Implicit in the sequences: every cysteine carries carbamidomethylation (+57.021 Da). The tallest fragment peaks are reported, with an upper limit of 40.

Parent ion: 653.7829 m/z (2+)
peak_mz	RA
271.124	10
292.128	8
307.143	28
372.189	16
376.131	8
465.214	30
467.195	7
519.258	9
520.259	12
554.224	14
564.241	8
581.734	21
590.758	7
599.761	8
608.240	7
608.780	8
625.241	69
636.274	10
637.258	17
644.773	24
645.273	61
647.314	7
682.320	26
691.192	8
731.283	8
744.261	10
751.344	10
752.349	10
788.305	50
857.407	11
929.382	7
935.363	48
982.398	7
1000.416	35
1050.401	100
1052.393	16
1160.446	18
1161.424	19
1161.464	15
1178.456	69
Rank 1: KQDFYCSACK - 99%
PTMs: only the fixed ones
Molecular formula: C55H83N15O18S2
Theoretical neutral mass: 1305.5482 Da
Matched intensity: 74%
Bond coverage: 9 of 9
Neutral mass: 1305.551 Da
Peaks accounted for: 1050.401 = y8, 625.241 = y5, 1178.456 = y9, 645.273 = p-NH3++, 788.305 = y6, 935.363 = y7, 1000.416 = b8, 465.214 = y4, 307.143 = y2, 682.320 = b5, 644.773 = p-H2O++, 1161.424 = y9-NH3, 1160.446 = b9, 372.189 = b3, 554.224 = int(QDFY), 519.258 = b4, 929.382 = b7, 982.398 = b8-H2O

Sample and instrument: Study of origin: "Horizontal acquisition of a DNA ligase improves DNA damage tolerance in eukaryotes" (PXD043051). Derived from Adineta vaga. Recorded for this sample: material: whole animal soluble protein extract. The digestion used trypsin. The instrument was timsTOF Pro.